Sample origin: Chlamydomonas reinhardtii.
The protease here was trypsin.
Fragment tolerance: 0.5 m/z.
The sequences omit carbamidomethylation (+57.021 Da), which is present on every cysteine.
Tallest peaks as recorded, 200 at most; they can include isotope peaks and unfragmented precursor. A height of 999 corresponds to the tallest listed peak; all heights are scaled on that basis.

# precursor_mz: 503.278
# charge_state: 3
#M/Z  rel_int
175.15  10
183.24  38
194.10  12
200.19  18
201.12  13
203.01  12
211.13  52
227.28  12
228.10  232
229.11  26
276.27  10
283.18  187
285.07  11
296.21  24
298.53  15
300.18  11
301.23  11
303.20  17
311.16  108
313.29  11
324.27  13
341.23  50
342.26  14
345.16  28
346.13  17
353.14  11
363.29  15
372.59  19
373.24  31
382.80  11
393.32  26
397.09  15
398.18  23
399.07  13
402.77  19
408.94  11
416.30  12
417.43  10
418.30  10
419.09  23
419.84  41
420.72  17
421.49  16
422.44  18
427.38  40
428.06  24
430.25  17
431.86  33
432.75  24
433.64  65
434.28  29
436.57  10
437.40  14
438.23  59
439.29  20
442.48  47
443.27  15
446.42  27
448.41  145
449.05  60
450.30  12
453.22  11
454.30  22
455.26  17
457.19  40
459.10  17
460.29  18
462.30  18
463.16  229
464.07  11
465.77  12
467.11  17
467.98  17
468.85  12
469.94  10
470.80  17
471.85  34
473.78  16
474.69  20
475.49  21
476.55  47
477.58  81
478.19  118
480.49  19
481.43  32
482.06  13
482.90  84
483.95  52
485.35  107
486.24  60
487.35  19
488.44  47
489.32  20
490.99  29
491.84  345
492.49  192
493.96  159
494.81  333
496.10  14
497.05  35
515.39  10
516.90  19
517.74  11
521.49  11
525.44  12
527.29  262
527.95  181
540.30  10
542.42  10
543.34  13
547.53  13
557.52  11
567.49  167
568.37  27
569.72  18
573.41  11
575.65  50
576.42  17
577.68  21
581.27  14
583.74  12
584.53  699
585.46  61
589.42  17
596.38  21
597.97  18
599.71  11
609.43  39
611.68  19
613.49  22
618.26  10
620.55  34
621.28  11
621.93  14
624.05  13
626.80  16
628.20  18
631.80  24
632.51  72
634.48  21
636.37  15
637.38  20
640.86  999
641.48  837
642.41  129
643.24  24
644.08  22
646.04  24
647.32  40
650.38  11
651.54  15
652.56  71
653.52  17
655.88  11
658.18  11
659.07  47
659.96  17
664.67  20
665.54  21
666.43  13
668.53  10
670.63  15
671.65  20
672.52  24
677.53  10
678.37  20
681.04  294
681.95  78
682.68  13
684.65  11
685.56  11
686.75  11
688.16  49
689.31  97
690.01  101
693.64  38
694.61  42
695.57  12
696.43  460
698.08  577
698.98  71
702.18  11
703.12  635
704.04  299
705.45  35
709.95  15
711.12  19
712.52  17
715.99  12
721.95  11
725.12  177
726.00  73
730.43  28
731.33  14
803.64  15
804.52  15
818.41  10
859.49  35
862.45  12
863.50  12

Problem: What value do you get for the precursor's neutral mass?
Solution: Neutral mass: 1506.812 Da; formula: (m/z − 1.00728) × 3.

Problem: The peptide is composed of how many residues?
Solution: Number of residues: 13.

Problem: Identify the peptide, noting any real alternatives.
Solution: {"LNINSQIEHLQAK": "99%"}

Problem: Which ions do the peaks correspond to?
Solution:
596.38 y5
527.29 y9^2
584.53 y10^2
640.86 y11^2
698.08 y12^2
228.10 b2
341.23 b3

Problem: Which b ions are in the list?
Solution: b2 and b3.

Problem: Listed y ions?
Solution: y5, y9, y10, y11 and y12.